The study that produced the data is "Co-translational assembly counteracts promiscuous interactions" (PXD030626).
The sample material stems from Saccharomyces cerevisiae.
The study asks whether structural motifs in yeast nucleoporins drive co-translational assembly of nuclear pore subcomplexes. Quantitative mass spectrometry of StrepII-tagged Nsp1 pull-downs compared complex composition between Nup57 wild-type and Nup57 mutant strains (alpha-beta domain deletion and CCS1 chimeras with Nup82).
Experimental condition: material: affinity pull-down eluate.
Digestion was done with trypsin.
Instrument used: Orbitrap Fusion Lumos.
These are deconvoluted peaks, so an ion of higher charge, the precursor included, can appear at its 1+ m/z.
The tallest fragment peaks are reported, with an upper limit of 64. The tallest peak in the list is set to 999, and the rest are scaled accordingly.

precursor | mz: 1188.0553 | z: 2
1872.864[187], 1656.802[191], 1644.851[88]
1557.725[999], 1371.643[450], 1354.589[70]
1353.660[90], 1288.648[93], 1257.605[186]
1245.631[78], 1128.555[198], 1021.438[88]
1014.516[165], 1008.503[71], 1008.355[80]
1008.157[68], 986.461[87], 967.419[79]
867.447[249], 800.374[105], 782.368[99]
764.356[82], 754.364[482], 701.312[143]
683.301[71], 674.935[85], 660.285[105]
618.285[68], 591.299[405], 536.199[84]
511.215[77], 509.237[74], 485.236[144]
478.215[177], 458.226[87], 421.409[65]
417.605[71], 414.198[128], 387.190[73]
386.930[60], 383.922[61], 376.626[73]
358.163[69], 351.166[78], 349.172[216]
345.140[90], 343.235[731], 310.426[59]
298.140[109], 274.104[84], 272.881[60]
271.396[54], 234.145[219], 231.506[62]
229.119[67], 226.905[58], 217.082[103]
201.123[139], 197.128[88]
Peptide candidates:
1) ATSSGVDTVWNENFLYLEDSK [99%]
Error: -0.2 ppm | Share of listed intensity explained: 56% | Cleavages seen: 13 of 20 | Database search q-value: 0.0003 | Protein: U3 small nucleolar RNA-associated protein 5 (UTP5, Q04177) | Protein positions: 37-57 | Organism: Saccharomyces cerevisiae | Measured neutral mass: 2374.096 Da | Stretches of unproven order: A1-V6, D7-T8, S20-K21
Peak labels: 1557.725: y12; 754.364: y6; 1371.643: y11; 591.299: y5; 867.447: y7; 234.145: y2; 349.172: y3; 1128.555: y9; 1656.802: y13; 1872.864: y15; 1257.605: y10; 478.215: y4; 1014.516: y8; 485.236: b6-H2O; 701.312: b8-H2O; 201.123: TV internal; 800.374: b9-H2O; 217.082: DT internal; 358.163: LED internal